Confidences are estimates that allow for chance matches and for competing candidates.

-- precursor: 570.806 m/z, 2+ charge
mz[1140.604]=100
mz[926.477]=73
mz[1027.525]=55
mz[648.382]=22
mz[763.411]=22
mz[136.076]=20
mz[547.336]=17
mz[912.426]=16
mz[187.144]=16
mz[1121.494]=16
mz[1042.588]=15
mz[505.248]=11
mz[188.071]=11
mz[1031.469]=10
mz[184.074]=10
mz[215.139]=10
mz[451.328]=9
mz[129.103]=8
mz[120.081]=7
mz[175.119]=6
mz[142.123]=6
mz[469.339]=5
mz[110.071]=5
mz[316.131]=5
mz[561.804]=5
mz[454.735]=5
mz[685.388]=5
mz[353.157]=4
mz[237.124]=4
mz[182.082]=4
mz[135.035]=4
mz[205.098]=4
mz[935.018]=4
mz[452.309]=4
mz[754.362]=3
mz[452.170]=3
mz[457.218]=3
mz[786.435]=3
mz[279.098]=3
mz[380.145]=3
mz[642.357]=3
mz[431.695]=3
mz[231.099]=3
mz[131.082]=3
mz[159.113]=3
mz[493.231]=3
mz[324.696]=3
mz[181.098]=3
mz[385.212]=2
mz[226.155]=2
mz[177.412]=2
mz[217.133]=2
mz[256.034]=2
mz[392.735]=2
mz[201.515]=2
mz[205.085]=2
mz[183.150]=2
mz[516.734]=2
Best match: ITYDTPFKR (prob. 99%)
Theoretical neutral mass: 1139.5975 Da
Share of listed intensity explained: 64%
Bonds covered: 6 of 8
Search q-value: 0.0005
Protein: Galectin-8 (LGALS8, O00214)
Measured neutral mass: 1139.597 Da
Order not fixed by the main ion series: P6-K8
Peak annotations:
120.081: imm. F
136.076: imm. Y
175.119: y1
187.144: a2
215.139: b2
279.098: int. YD
324.696: y5^2
380.145: int. TYD
454.735: y7-H2O^2
493.231: b4
547.336: y4
561.804: precursor-H2O^2
648.382: y5
763.411: y6
926.477: y7
1027.525: y8
1140.604: precursor

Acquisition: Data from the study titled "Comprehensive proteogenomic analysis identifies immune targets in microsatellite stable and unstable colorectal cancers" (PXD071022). The sample was taken from Homo sapiens. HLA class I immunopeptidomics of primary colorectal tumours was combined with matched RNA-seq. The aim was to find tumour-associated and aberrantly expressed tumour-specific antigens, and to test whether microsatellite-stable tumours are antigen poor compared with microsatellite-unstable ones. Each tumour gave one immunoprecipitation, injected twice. Recorded for this sample: material: primary tumor tissue (colon); clinical group: gastrointestinal stromal tumor; extract: HLA class I peptides (W6/32 immunoprecipitation). Protease treatment was omitted before the peptides were measured. MS instrument: Orbitrap Ascend.